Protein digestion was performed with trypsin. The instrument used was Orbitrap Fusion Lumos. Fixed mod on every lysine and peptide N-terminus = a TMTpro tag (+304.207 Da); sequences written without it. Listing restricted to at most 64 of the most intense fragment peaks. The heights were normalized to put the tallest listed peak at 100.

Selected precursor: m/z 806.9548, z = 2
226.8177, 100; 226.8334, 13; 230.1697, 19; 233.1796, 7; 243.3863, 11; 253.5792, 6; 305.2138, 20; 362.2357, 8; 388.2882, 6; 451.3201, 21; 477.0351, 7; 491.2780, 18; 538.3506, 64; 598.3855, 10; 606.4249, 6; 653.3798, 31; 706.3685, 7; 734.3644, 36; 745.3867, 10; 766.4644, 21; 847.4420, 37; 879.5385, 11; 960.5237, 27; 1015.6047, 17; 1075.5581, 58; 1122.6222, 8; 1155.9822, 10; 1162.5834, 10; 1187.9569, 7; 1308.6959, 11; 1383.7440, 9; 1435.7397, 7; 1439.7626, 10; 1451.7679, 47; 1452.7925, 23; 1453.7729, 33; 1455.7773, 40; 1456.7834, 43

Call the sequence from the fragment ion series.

Since the precursor at m/z 806.9548 has charge 2+, its neutral mass is 1611.895 Da.

y series, read from the C-terminus, starting from water plus a proton (19.018):
y1 451.3201: +432.3023 = K(+304.21)
y2 538.3506: +87.0305 = S
y3 653.3798: +115.0292 = D
y4 766.4644: +113.0846 = L/I
y5 879.5385: +113.0741 = L/I
y? 1122.6222: +243.0837 = a gap (could be D + Q, or E + N, or G + W, in either order)
MH+ - last y ion: 490.28 = a gap (could be W, or A + D, or E + G, after taking off the terminal +304.21, in either order)

Reading from the N-terminal end, the b series starts at a proton (1.007):
b1 362.2357: +361.2284 = G with the terminal +304.21
b2 491.2780: +129.0423 = E
b? 734.3644: +243.0864 = a gap (could be D + Q, or E + N, or G + W, in either order)
b? 847.4420: +113.0776 = L/I
b? 960.5237: +113.0817 = L/I
b? 1075.5581: +115.0344 = D
b? 1162.5834: +87.0253 = S
Remaining mass between the last b ion and MH+ - H2O: 432.31 = K(+304.21)

So far the sequence reads GE[243.0864 Da]LLDSK, with masses in place of the unread parts. Each L may be isoleucine.

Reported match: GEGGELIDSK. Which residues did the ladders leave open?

The gap of 243.0864 is GGE, calculated 243.086.
Calculated mass 1611.896 Da; observed 1611.895 Da.

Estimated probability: 99%
Interpreted peaks: 305.21 intact tag; 362.24 b1; 451.32 y1; 491.28 b2; 538.35 y2; 653.38 y3; 706.37 a5; 734.36 b5; 766.46 y4; 847.44 b6; 879.54 y5; 960.52 b7; 1075.56 b8; 1122.62 y8; 1162.58 b9